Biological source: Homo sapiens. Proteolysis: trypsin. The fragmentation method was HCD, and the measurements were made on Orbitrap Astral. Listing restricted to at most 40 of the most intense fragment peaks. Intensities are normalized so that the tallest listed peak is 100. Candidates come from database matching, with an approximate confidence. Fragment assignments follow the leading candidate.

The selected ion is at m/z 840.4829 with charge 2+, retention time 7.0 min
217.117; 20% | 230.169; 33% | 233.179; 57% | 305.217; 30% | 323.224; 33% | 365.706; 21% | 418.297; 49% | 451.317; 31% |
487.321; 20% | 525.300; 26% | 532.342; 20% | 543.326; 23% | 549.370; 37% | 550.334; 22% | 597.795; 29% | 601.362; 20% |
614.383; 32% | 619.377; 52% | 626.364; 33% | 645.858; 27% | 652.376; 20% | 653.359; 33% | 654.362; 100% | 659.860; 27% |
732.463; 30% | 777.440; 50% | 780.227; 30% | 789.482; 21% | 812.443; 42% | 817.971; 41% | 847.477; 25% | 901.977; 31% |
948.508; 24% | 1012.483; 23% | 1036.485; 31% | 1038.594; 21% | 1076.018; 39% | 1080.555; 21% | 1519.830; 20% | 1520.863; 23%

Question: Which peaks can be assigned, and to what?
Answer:
b3 619.377
y3 777.440
b1 418.297
y2 614.383
y1 451.317
cleaved tag 305.217
b4 732.463
y5 948.508
b5 789.482
b3-H2O 601.362
b2 532.342

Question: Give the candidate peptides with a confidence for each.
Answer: [TMTpro]-LNSIGNYYK[TMTpro] (confidence 0.99)

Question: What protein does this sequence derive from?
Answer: Delta(24)-sterol reductase (DHCR24, Q15392), residues 293 to 301.

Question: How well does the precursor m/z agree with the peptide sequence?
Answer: The computed m/z is 840.4843; the error is therefore -1.6 ppm.

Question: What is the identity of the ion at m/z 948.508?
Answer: The ion observed at m/z 948.508 is y5. It represents the last 5 residues (GNYYK), charge 1+.